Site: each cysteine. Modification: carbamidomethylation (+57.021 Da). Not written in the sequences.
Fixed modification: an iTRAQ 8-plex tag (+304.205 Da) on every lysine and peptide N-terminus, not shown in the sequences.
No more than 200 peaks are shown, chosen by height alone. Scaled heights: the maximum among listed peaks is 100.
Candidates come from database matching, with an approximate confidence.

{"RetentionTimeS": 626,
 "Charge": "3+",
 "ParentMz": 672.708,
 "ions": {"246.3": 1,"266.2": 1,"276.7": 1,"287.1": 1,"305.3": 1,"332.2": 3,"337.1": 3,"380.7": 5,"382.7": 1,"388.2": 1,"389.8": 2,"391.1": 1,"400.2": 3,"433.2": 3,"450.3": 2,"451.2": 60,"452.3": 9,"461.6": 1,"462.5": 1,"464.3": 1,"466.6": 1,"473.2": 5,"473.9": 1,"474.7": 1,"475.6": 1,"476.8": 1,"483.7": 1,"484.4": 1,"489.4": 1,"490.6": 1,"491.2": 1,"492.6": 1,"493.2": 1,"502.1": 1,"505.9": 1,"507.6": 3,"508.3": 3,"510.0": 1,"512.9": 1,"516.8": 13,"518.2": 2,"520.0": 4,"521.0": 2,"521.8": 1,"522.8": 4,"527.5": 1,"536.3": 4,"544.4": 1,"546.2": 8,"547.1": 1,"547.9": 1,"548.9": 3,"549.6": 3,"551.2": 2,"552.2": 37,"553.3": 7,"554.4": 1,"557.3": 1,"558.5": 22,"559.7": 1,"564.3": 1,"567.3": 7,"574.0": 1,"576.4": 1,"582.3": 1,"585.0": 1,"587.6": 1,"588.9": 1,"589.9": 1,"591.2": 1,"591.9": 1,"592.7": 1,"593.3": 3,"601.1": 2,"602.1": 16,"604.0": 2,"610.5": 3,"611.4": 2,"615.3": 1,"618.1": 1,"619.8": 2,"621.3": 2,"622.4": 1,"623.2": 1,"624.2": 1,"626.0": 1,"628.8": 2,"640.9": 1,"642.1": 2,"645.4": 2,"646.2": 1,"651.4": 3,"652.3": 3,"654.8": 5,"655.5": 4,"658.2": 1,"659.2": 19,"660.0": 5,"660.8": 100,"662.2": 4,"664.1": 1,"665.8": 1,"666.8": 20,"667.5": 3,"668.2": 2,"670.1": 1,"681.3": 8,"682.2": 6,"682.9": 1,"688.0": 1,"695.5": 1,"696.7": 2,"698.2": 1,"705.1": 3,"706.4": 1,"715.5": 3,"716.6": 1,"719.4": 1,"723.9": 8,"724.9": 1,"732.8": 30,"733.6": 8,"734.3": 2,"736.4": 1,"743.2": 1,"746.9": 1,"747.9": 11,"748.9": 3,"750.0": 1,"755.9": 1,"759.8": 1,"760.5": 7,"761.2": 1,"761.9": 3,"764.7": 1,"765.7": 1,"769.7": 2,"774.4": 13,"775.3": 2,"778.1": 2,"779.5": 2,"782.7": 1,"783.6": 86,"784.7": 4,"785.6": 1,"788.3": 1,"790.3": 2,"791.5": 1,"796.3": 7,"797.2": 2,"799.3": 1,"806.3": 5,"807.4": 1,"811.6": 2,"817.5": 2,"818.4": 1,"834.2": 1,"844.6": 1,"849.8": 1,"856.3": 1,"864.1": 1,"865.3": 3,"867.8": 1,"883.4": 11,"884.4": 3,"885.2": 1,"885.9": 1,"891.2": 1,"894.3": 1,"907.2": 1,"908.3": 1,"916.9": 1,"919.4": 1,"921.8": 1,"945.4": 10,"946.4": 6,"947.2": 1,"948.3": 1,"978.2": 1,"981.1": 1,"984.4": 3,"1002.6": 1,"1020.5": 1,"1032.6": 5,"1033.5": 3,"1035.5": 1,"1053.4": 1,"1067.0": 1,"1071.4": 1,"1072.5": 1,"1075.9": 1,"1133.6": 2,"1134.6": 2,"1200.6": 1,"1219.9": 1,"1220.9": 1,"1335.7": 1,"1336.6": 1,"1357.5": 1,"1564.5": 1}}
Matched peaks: 451.2 (y1 +K); 552.2 (y2 +T); 681.3 (y3 +E); 796.3 (y4 +D); 883.4 (y5 +S); 984.4 (y6 +T); 536.3 (y7^2 +S); 628.8 (y9^2 +GQ); 546.2 (b3 +GAI); 760.5 (b5 +LT); 945.4 (b7 +GQ); 473.2 (b7^2); 1032.6 (b8 +S); 516.8 (b8^2); 1133.6 (b9 +T); 567.3 (b9^2); 732.8 (b12^2 +SDE); 783.6 (b13^2 +T); 865.3 (y5-H2O); 558.5 (b9-H2O^2); 723.9 (b12-H2O^2); 774.4 (b13-H2O^2); 602.1 (b10-H2O^2 or b10-NH3^2); 659.2 (b11-H2O^2 or b4); 666.8 (prec-H2O^3); 452.3 (y1 iso1); 547.1 (b3 iso1); 553.3 (y2 iso1); 797.2 (y4 iso1); 884.4 (y5 iso1); 946.4 (b7 iso1); 1033.5 (b8 iso1); 1134.6 (b9 iso1)
First choice: GAILTGQSTSDETK (confidence 0.99)
Monoisotopic mass: 2015.0996 Da
Share of listed intensity explained: 56%

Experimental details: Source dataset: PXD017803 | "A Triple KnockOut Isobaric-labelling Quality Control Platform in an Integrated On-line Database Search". The specimen is from Saccharomyces cerevisiae. The peptides result from digestion with trypsin. The data were collected using CID fragmentation. Fragment tolerance: 0.5 m/z.